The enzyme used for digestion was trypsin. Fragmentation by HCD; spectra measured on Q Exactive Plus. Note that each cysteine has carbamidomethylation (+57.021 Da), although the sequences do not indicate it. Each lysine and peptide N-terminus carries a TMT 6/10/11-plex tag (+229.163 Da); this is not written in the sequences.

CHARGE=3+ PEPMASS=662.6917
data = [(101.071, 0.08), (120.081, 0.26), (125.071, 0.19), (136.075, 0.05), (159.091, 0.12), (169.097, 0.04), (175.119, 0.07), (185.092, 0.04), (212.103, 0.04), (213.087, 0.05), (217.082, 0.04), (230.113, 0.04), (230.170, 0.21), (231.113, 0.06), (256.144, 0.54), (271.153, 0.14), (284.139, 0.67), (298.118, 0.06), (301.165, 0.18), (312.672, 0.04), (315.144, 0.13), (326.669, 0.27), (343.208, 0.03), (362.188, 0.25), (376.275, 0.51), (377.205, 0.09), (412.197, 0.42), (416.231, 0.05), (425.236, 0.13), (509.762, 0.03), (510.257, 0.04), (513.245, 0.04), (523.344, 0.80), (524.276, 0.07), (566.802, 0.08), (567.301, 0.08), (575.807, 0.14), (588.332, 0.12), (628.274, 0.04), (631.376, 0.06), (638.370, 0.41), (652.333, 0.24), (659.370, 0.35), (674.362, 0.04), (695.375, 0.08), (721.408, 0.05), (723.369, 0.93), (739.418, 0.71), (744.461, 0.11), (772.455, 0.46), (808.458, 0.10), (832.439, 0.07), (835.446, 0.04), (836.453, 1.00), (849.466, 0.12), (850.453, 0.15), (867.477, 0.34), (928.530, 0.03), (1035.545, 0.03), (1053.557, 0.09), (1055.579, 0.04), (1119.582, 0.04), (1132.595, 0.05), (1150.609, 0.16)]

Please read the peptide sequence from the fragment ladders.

A precursor at m/z 662.6917 with charge 3+ means a neutral mass of 1985.053 Da.

From the C-terminus, the y series, with water plus one proton (19.018) as its origin:
y1 376.275: +357.257 = K(+229.16)
y2 523.344: +147.069 = F
y3 638.370: +115.026 = D
y4 739.418: +101.048 = T
y5 867.477: +128.059 = Q
y6 1053.557: +186.080 = W
y7 1150.609: +97.052 = P
Last y ion to MH+: 835.45 = a gap, left open

b ions in order from the N-terminus, measured from a proton (1.007):
b1 377.205: +376.198 = M(+15.99) with the terminal +229.16
b2 524.276: +147.071 = F
b3 652.333: +128.057 = Q
b4 723.369: +71.036 = A
b5 836.453: +113.084 = L/I
b7 1119.582: +283.129 = a gap that may be P + W (this step gives no order)

Spectrum assigned to M[+15.9949]FQALPWQTDFK (calc. 1985.049 Da). The steps do not tell L from I, so the letters chosen there are not shown by the ladders.

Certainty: 99%
Peak identities: imm Q = 101.07, imm F = 120.08, imm W = 159.09, int QT-18 = 212.10, int TD = 217.08, int QT = 230.11, whole tag = 230.17, int PW-28 = 256.14, int PW = 284.14, int WQ = 315.14, y1 = 376.28, b1 = 377.21, int PWQ = 412.20, y5-18^2 = 425.24, int PWQT = 513.25, y2 = 523.34, b2 = 524.28, y7-18^2 = 566.80, y7-18^2+i = 567.30, y7^2 = 575.81, b3-64 = 588.33, int PWQTD = 628.27, y3 = 638.37, b3 = 652.33, b4-64 = 659.37, a4 = 695.38, y4-18 = 721.41, b4 = 723.37, y4 = 739.42, b5-64 = 772.46, a5 = 808.46, b5 = 836.45, y5-18 = 849.47, y5-17 = 850.45, y5 = 867.48, y6-18 = 1035.55, y6 = 1053.56, b7-64 = 1055.58, b7 = 1119.58, y7-18 = 1132.60, y7 = 1150.61